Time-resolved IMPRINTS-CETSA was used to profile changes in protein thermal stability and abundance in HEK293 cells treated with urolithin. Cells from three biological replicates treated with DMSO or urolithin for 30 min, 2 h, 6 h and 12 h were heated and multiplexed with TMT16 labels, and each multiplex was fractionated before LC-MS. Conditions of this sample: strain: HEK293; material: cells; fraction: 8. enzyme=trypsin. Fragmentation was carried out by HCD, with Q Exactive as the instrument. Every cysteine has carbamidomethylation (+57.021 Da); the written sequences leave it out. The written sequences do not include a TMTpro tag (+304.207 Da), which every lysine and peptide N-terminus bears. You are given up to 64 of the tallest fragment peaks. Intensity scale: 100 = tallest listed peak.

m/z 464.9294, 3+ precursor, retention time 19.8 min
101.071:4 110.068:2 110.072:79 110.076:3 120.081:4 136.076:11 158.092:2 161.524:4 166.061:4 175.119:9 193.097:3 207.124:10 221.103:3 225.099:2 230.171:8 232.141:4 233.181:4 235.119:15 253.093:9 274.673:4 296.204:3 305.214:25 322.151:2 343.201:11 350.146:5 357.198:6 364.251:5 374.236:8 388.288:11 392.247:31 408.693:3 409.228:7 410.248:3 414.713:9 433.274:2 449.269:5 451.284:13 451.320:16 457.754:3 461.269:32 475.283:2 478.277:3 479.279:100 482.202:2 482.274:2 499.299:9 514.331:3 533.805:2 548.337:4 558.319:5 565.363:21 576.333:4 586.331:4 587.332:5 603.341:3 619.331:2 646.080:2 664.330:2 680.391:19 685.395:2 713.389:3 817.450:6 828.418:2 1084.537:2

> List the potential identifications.
SSPHDNK, almost certain, 99%

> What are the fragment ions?
110.072 -> immonium H, 207.124 -> int(PH-CO), 225.099 -> int(HD-CO), 235.119 -> int(PH), 253.093 -> int(HD), 274.673 -> y(2)-NH3^2, 305.214 -> whole tag, 322.151 -> int(SPH), 350.146 -> int(PHD), 357.198 -> b(4)^2, 364.251 -> a(1), 392.247 -> b(1), 409.228 -> y(4)^2, 414.713 -> b(5)^2, 451.284 -> a(2), 451.320 -> y(1), 457.754 -> y(5)^2, 461.269 -> b(2)-H2O, 479.279 -> b(2), 548.337 -> a(3), 558.319 -> b(3)-H2O, 565.363 -> y(2), 576.333 -> b(3), 680.391 -> y(3), 685.395 -> a(4), 713.389 -> b(4), 817.450 -> y(4), 828.418 -> b(5)

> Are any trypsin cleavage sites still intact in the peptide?
The peptide contains none.

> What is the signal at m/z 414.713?
The ion at m/z 414.713 is b(5)^2, corresponding to the first 5 residues (SSPHD), charge 2+.

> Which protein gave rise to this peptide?
Serine--tRNA ligase, cytoplasmic (SARS1, P49591), residues 330 to 336.

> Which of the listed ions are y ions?
y1, y2, y3, y4 and y5.